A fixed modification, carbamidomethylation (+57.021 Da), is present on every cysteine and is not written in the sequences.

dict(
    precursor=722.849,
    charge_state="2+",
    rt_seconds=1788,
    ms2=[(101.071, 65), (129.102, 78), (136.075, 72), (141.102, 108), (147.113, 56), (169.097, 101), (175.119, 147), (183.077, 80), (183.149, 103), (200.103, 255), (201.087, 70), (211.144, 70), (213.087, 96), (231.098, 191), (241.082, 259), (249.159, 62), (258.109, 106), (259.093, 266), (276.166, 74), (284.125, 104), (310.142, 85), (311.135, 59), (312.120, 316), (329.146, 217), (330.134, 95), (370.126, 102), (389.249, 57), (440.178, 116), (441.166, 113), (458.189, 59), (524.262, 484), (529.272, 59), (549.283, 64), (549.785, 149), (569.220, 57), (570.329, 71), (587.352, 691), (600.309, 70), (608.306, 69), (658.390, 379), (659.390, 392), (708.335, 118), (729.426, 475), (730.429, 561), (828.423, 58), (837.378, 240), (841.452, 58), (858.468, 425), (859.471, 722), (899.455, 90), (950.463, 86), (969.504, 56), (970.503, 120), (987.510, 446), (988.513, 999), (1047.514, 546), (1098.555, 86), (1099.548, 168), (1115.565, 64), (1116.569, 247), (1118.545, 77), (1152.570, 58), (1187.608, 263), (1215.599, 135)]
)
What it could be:
* EEAQEEAAPTLTR	99%
Mods: none; Share of listed intensity explained: 40%; Bond coverage: 10 of 12; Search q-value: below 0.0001; From protein: Transmembrane protein (TGME49_311230, A0A125YPQ0); Protein positions: 4201-4213; Organism: Toxoplasma gondii; Order taken from the database: P9-T10
Assignments: 101.07 imm(Q), 175.12 y1+, 231.10 a2+, 241.08 b2-H2O+, 259.09 b2+, 276.17 y2+, 311.14 EAQ-H2O internal, 312.12 b3-H2O+, 329.15 EAQ internal, 330.13 b3+, 389.25 y3+, 440.18 b4-H2O+, 441.17 b4-NH3+, 458.19 b4+, 549.28 y10-H2O++, 569.22 b5-H2O+, 570.33 y5-NH3+, 587.35 y5+, 658.39 y6+, 729.43 y7+, 858.47 y8+, 969.50 y9-H2O+, 987.51 y9+, 1098.56 y10-NH3+, 1115.57 y10+

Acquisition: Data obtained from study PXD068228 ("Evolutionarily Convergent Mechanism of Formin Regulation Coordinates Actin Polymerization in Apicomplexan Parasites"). The sample analysed here came from Toxoplasma gondii ME49. Experimental condition: strain: ME49; extract: in-gel tryptic digest. The peptides come from proteins digested with trypsin. Instrument of acquisition: Orbitrap Eclipse.